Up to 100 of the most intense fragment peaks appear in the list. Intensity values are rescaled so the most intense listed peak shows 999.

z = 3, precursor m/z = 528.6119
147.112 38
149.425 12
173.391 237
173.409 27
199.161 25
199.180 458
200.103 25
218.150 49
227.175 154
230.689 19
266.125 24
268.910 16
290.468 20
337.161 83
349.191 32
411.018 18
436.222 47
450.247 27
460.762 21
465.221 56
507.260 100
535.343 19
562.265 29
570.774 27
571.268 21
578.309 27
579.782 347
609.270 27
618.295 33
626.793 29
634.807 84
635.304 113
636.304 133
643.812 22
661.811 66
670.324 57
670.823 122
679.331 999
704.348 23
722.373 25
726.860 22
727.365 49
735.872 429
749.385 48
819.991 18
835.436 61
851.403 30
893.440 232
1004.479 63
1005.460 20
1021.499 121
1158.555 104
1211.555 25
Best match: LLAQHQGSLEASMAK
ID confidence: firm, 99%
Modified residues: none; Molecular formula: C67H114N20O22S; Theoretical neutral mass: 1582.8137 Da; Intensity explained: 85%; Bonds covered: 13 of 14; Protein's organism: Ferrimicrobium acidiphilum
Fragment ions:
- y1, 147.112
- a2, 199.180
- internal AQ, 200.103
- y2, 218.150
- b2, 227.175
- internal QH, 266.125
- internal AQH, 337.161
- y3, 349.191
- y4, 436.222
- internal LAQH, 450.247
- internal AQHQ, 465.221
- y5, 507.260
- y11-H2O++, 570.774
- y11-NH3++, 571.268
- y11++, 579.782
- y6-H2O, 618.295
- y12-H2O++, 634.807
- y12-NH3++, 635.304
- y6, 636.304
- y12++, 643.812
- y13-H2O++, 670.324
- y13-NH3++, 670.823
- y13++, 679.331
- y14-H2O++, 726.860
- y14-NH3++, 727.365
- y14++, 735.872
- y7, 749.385
- b8, 835.436
- y9, 893.440
- y10-NH3, 1004.479
- y10, 1021.499
- y11, 1158.555

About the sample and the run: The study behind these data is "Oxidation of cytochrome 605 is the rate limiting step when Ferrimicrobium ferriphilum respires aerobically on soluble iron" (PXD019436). Taxonomy: Ferrimicrobium acidiphilum DSM 19497. Sample conditions: run type: fraction series; strain: DSM 19497; material: cells; fraction: basic reverse phase fraction 10. The enzyme used for digestion was trypsin. Fragmentation: HCD; instrument: Orbitrap Fusion.